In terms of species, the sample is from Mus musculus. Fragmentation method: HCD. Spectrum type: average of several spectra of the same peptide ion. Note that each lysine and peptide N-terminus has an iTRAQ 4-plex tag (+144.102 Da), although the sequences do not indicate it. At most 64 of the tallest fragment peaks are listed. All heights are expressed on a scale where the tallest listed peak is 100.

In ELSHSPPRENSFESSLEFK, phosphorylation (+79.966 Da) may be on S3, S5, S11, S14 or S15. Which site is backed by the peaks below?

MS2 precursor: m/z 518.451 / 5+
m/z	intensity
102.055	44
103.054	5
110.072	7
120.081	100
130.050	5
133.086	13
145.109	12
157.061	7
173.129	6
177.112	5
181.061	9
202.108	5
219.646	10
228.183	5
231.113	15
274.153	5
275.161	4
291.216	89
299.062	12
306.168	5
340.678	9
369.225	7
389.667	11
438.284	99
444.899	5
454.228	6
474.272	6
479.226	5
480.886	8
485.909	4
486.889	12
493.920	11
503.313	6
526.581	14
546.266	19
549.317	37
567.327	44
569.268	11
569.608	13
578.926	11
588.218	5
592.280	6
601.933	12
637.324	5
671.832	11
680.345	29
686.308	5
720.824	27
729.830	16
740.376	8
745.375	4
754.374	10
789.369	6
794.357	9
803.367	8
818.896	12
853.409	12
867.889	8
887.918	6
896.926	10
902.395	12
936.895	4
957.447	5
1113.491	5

Placement on S5 fits b4++ at 306.168 and b3 at 474.272; placement on S3 does not. It is S5, and not S11, that fits b5++ at 389.667 and b10++ at 686.308. S5 fits b5++ at 389.667, b11+++ at 486.889 and b11++ at 729.830; the alternative, S14, fails to. Result: site S5, ELSHS(ph)PPRENSFESSLEFK.

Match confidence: highly likely
Fragment matches: y1 (291.216), y2 (438.284), y2++ (219.646), y3 (567.327), b1 (274.153), b3 (474.272), b4++ (306.168), b5++ (389.667), b10++ (686.308), b11++ (729.830), b11+++ (486.889), b12++ (803.367), b13++ (867.889), b13+++ (578.926), y3-H2O (549.317), y3-H2O++ (275.161), b2-H2O (369.225), b5-H3PO4 (680.345), b5-H3PO4++ (340.678), b10-H3PO4++ (637.324), b11-H2O++ (720.824), b12-H3PO4++ (754.374), b12-H2O++ (794.357), b13-H3PO4++ (818.896), b14-H2O++ (902.395), immonium E (102.055), immonium H (110.072), immonium F (120.081), cleaved tag (145.109)